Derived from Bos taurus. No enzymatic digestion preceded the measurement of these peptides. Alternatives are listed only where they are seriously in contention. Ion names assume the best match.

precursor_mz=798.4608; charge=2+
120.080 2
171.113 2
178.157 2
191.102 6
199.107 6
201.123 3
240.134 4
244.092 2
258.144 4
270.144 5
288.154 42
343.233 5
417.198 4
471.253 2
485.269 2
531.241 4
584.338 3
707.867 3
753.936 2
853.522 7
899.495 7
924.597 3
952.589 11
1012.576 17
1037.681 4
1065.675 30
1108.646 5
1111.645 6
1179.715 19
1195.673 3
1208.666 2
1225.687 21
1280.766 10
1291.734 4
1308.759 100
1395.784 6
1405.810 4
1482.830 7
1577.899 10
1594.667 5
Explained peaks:
191.102,y2 +TA
288.154,y3 +P
417.198,y4 +E
531.241,y5 +N
899.495,y8 +RVI
1012.576,y9 +L
1111.645,y10 +V
1225.687,y11 +N
1395.784,y13 +GL
1482.830,y14 +S
201.123,b2 +IS
258.144,b3 +G
485.269,b5 +LN
584.338,b6 +V
853.522,b8 +LR
952.589,b9 +V
1065.675,b10 +I
1179.715,b11 +N
1308.759,b12 +E
1405.810,b13 +P
753.936,b14^2 +T
270.144,y3-18
1208.666,y11-17
240.134,b3-18
1291.734,b12-17
924.597,a9
1037.681,a10
1280.766,a12
171.113,GL internal
199.107,PT internal
244.092,NE internal
Peptide matches:
1. ISGLNVLRVINEPTA: 99%
Modified residues: none; Elemental formula: C70H122N20O22; Calculated monoisotopic mass: 1594.9043 Da; Organism: Bos taurus; Neutral mass: 1594.907 Da; Order not fixed by the main ion series: none